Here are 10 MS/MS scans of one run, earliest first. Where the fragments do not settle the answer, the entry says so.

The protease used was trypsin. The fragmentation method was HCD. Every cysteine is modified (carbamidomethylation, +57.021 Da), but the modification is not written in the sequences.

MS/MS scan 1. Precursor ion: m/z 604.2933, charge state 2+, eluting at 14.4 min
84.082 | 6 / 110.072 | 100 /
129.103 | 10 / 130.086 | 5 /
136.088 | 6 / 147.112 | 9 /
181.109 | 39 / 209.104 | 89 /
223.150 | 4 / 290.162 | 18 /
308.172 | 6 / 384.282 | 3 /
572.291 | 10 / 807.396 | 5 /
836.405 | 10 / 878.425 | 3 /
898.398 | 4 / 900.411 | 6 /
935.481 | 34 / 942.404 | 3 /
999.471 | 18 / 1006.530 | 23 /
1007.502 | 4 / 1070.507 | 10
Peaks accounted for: 147.112 = y1 +K, 900.411 = y8, 999.471 = y9 +V, 1070.507 = y10 +A, 209.104 = b2 +HA, 308.172 = b3 +V, 129.103 = y1-18, 130.086 = y1-17, 935.481 = y9-64, 290.162 = b3-18, 898.398 = b9-64, 181.109 = a2, 572.291 = precursor-64^2+, 84.082 = K-17 immonium, 110.072 = H immonium
Putative peptide: HAVTEASPM[Oxidation]VK, carrying a sodium ion in place of a proton (+21.982 Da) at an undetermined site
Reliability: 40%

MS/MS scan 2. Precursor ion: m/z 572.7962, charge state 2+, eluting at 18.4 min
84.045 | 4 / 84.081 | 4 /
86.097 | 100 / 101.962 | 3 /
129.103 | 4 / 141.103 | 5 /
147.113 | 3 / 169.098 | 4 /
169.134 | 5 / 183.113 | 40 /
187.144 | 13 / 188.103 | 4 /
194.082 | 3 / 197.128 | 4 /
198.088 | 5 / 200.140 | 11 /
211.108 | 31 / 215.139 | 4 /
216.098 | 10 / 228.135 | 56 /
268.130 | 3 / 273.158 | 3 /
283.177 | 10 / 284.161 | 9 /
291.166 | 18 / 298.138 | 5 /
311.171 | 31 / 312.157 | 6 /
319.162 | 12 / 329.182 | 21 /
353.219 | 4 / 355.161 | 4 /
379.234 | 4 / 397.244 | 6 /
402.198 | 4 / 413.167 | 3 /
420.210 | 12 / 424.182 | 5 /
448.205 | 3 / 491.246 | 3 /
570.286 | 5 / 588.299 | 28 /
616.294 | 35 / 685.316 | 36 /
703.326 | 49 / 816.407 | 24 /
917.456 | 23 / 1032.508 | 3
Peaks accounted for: 147.113 = y1 +K, 291.166 = y3 +GS, 420.210 = y4 +E, 491.246 = y5 +A, 588.299 = y6 +P, 703.326 = y7 +S[Formyl], 816.407 = y8 +L, 917.456 = y9 +T, 228.135 = b2 +LN, 329.182 = b3 +T, 129.103 = y1-18, 273.158 = y3-18, 402.198 = y4-18, 570.286 = y6-18, 685.316 = y7-18, 211.108 = b2-17, 311.171 = b3-18, 312.157 = b3-17, 200.140 = a2, 141.103 = int. PA-28, 169.098 = int. PA, 187.144 = int. TL-28, 188.103 = int. NT-28, 197.128 = int. TL-18, 198.088 = int. NT-18, 215.139 = int. TL, 216.098 = int. NT, 298.138 = int. PAE, 355.161 = int. PAEG, 413.167 = int. S[Formyl]PAE, 84.045 = E-18 immonium, 84.081 = K-17 immonium, 86.097 = L/I immonium
Putative peptide: LNTLS[Formyl]PAEGSK
Reliability: 90%
Modifications: formylation on S5; Formula: C48H81N13O19; Calculated mass: 1143.5772 Da; Error: +0.6 ppm; Bonds covered: 8 of 10

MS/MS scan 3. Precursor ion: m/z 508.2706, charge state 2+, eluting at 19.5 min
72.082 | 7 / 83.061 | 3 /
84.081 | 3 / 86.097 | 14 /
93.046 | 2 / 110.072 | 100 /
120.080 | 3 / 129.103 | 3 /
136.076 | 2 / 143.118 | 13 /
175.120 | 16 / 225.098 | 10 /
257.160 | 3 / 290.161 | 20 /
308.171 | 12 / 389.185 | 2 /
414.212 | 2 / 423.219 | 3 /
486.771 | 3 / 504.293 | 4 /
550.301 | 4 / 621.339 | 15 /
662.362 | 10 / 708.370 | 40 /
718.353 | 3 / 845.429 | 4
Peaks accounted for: 175.120 = y1 +R, 550.301 = y4 +FT[Formyl]V, 621.339 = y5 +A, 708.370 = y6 +S, 845.429 = y7 +H, 423.219 = y7^2+, 308.171 = b3 +GLH, 257.160 = y2-17, 414.212 = y7-18^2+, 290.161 = b3-18, 143.118 = a2, 225.098 = int. HS, 72.082 = V immonium, 86.097 = L/I immonium, 110.072 = H immonium, 120.080 = F immonium
Putative peptide: GLHSAFT[Formyl]VR
Reliability: 85%
Modifications: formylation on T7; Formula: C45H70N14O13; Calculated mass: 1014.5247 Da; Error: +1.9 ppm; Bonds covered: 5 of 8

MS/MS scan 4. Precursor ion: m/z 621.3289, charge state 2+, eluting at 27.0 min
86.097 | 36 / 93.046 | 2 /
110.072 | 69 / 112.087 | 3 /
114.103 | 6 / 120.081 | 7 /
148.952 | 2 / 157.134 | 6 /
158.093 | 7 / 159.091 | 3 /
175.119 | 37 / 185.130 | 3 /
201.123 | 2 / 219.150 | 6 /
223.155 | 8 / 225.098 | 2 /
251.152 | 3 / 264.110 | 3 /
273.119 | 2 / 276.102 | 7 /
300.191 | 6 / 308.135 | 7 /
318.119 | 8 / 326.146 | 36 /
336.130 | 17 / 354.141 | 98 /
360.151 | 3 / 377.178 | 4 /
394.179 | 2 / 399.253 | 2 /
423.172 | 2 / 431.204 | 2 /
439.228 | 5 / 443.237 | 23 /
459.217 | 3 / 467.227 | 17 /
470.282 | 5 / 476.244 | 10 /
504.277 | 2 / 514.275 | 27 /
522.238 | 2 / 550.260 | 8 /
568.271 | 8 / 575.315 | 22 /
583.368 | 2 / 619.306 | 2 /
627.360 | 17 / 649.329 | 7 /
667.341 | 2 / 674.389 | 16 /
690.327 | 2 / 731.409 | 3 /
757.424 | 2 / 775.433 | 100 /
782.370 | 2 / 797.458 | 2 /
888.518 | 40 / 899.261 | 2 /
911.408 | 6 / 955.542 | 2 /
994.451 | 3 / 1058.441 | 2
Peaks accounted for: 175.119 = y1 +R, 377.178 = y3 +SD, 476.244 = y4 +V, 575.315 = y5 +V, 674.389 = y6 +V, 775.433 = y7 +T, 888.518 = y8 +I, 354.141 = b3 +[Formyl]-TSH, 467.227 = b4 +I, 568.271 = b5 +T, 667.341 = b6 +V, 158.093 = y1-17, 273.119 = y2-17, 360.151 = y3-17, 459.217 = y4-17, 757.424 = y7-18, 336.130 = b3-18, 550.260 = b5-18, 649.329 = b6-18, 326.146 = a3, 439.228 = a4, 201.123 = int. TV, 223.155 = int. HI-28, 225.098 = int. SH, 251.152 = int. HI, 300.191 = int. TVV, 86.097 = L/I immonium, 110.072 = H immonium, 112.087 = R-17 immonium
Putative peptide: [Formyl]-TSHITVVVSDR
Reliability: 60%
Alternative assignments: TS[Formyl]HITVVVSDR, 15%; T[Formyl]SHITVVVSDR, 10%

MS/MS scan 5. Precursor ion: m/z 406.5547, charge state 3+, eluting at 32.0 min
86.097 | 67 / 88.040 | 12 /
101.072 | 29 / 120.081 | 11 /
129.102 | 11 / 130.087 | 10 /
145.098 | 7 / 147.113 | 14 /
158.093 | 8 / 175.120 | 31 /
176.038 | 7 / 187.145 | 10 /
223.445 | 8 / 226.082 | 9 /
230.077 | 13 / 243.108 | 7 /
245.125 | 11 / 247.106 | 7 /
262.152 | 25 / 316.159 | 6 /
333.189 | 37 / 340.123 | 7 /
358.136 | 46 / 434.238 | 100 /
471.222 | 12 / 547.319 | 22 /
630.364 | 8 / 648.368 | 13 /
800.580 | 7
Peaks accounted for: 175.120 = y1 +R, 262.152 = y2 +S, 333.189 = y3 +A, 434.238 = y4 +T, 547.319 = y5 +L, 648.368 = y6 +T, 230.077 = b2 +N[Deamidated]N, 358.136 = b3 +Q, 471.222 = b4 +L, 158.093 = y1-17, 245.125 = y2-17, 316.159 = y3-17, 630.364 = y6-18, 340.123 = b3-18, 88.040 = a1, 243.108 = int. NQ, 86.097 = L/I immonium, 101.072 = Q immonium
Putative peptide: N[Deamidated]NQLVTLTASR
Reliability: 60%
Alternative assignments: NN[Deamidated]QLVTLTASR, 35%

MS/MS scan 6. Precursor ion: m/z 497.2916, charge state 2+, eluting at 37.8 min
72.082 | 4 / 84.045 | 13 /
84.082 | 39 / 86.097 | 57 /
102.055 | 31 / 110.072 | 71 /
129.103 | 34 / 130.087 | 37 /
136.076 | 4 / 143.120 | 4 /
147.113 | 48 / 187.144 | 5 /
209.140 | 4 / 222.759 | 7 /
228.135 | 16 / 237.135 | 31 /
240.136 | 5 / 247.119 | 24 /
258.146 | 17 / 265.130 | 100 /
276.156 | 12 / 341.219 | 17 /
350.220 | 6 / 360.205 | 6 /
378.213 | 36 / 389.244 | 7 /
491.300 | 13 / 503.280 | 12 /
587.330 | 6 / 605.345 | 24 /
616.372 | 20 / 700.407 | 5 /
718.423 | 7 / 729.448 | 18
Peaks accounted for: 147.113 = y1 +K, 276.156 = y2 +E, 389.244 = y3 +L, 503.280 = y4 +N, 616.372 = y5 +I, 729.448 = y6 +I, 265.130 = b2 +[Formyl]-VH, 378.213 = b3 +I, 491.300 = b4 +I, 605.345 = b5 +N, 718.423 = b6 +L, 129.103 = y1-18, 130.087 = y1-17, 258.146 = y2-18, 247.119 = b2-18, 360.205 = b3-18, 587.330 = b5-18, 700.407 = b6-18, 237.135 = a2, 350.220 = a3, 228.135 = int. IN, 341.219 = int. IIN, 72.082 = V immonium, 84.045 = E-18 immonium, 84.082 = K-17 immonium, 86.097 = L/I immonium, 102.055 = E immonium, 110.072 = H immonium
Putative peptide: [Formyl]-VHIINLEK
Reliability: 90%
Modifications: formylation on the N-terminus; Formula: C45H76N12O13; Calculated mass: 992.5655 Da; Error: +3.2 ppm; Bonds covered: 6 of 7

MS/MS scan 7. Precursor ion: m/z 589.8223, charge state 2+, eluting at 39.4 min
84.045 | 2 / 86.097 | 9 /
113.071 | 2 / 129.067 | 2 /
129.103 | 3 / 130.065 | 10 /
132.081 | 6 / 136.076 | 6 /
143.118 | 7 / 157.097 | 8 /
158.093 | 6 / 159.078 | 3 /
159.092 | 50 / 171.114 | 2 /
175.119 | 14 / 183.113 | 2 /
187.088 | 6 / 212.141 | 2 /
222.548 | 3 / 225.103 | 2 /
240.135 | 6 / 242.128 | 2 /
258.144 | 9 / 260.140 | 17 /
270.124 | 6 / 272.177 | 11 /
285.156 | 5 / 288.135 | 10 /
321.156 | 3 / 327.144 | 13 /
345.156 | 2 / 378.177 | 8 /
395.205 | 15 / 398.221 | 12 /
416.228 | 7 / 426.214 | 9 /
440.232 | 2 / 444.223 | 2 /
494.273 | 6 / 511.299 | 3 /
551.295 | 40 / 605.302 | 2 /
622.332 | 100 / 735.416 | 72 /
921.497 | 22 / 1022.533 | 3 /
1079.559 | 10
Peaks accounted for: 175.119 = y1 +R, 395.205 = y3 +GY, 494.273 = y4 +V, 551.295 = y5 +G, 622.332 = y6 +A, 735.416 = y7 +I, 921.497 = y8 +W, 1079.559 = y10 +GT, 157.097 = b2 +VG, 258.144 = b3 +T, 444.223 = b4 +W, 158.093 = y1-17, 321.156 = y2-17, 378.177 = y3-17, 605.302 = y6-17, 240.135 = b3-18, 426.214 = b4-18, 129.103 = a2, 416.228 = a4, 129.067 = int. AG, 159.078 = int. GT, 260.140 = int. TW-28, 270.124 = int. TW-18, 285.156 = int. AGVG, 288.135 = int. TW, 327.144 = int. GTW-18, 345.156 = int. GTW, 86.097 = L/I immonium, 136.076 = Y immonium, 159.092 = W immonium
Putative peptide: VGTWIAGVGYR
Reliability: 99%
Modifications: none; Formula: C55H83N15O14; Calculated mass: 1177.6244 Da; Error: +4.8 ppm; Bonds covered: 9 of 10

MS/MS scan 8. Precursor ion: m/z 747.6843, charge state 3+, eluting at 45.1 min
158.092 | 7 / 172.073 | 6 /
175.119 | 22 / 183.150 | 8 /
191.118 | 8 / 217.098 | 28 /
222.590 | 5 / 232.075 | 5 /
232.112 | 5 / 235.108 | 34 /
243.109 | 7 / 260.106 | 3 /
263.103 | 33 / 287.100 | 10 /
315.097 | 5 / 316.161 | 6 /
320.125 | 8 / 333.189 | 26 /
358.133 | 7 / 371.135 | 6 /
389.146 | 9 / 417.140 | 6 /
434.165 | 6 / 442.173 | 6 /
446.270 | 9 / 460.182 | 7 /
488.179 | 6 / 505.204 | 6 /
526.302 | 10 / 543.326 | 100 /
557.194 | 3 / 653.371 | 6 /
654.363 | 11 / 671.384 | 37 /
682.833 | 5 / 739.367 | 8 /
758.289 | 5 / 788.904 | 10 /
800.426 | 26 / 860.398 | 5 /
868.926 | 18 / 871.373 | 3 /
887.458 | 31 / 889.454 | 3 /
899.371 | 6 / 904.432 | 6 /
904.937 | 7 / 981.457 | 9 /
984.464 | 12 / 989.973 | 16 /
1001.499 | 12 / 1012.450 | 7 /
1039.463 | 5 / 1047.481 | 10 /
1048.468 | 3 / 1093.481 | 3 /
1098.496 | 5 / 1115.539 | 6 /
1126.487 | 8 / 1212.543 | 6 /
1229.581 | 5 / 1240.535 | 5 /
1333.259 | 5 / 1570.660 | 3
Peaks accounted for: no ion series assigned
Putative peptide: no peptide assigned

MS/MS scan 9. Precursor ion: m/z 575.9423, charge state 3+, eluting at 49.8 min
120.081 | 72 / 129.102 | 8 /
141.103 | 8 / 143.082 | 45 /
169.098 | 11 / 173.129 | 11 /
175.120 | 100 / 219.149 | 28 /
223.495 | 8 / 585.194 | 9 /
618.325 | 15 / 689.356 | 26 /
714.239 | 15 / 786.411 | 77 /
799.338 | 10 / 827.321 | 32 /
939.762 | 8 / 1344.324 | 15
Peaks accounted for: 175.120 = y1 +R, 618.325 = y5, 689.356 = y6 +A, 786.411 = y7 +P, 143.082 = b2 +AA, 585.194 = b6, 714.239 = b7 +E, 827.321 = b8 +L, 141.103 = int. PA-28, 169.098 = int. PA, 120.081 = F immonium
Putative peptide: AAAFEGELIPASQIDR plus a calcium ion in place of two protons (+37.947 Da), site not determined
Reliability: 90%

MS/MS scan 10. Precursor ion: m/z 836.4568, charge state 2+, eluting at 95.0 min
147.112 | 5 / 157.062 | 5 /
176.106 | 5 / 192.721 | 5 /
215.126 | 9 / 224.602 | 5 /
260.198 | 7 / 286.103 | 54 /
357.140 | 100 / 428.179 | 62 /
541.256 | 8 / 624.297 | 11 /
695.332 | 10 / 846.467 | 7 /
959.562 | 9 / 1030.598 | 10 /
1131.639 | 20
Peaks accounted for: 147.112 = y1 +K, 260.198 = y2 +L, 846.467 = y7, 959.562 = y8 +L, 1030.598 = y9 +A, 1131.639 = y10 +T, 157.062 = b2 +[Formyl]-GA, 286.103 = b3 +E, 357.140 = b4 +A, 428.179 = b5 +A, 541.256 = b6 +L, 624.297 = b7-18, 695.332 = b8-18
Putative peptide: [Formyl]-GAEAALTALEMINVLK
Reliability: 90%
Modifications: formylation on the N-terminus; Formula: C73H126N18O24S; Calculated mass: 1670.8913 Da; Error: +4.6 ppm; Bonds covered: 10 of 15